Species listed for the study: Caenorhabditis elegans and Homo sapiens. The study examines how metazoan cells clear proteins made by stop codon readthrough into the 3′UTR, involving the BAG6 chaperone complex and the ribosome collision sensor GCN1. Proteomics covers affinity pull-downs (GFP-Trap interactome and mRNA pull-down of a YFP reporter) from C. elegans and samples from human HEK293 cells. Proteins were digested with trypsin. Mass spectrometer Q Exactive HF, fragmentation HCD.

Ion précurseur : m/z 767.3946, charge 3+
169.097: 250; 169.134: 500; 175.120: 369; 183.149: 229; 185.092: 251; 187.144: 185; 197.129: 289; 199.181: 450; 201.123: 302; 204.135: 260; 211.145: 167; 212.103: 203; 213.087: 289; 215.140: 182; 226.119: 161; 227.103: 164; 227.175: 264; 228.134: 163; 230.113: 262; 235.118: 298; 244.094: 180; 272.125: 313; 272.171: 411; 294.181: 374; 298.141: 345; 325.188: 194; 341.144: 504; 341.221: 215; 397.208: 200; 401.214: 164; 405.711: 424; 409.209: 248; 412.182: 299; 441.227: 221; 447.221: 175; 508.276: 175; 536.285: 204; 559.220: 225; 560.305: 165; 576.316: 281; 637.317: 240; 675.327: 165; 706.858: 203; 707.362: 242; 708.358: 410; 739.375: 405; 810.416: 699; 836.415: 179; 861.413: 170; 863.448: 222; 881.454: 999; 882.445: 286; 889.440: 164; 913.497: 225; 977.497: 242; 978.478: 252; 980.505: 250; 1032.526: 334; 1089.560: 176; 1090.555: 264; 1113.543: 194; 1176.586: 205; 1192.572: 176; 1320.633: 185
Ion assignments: 228.13 is AVG internal, 235.12 is b2, 294.18 is y2, 325.19 is PVQ internal, 405.71 is b7^2, 409.21 is y3, 441.23 is b8^2, 508.28 is y4, 536.29 is y10-H2O^2, 576.32 is b5, 637.32 is y5, 708.36 is y6, 739.38 is b6, 810.42 is b7, 836.42 is y7, 863.45 is b8-H2O, 881.45 is b8, 980.51 is b9, 1032.53 is y9, 1089.56 is y10, 1176.59 is y11, 1320.63 is y13
Call: HPELVYAAVGSSGPVQAEVDFK
Confidence: confident
Not ruled out: n/a
PTMs: none; Chemical formula: C104H158N26O33; Calculated monoisotopic mass: 2299.1485 Da; Explained intensity: 39%; Organism: Caenorhabditis elegans; Residues whose order the peaks leave open: H1-P2, E3-V5, G10-S11, P14-V15, F21-K22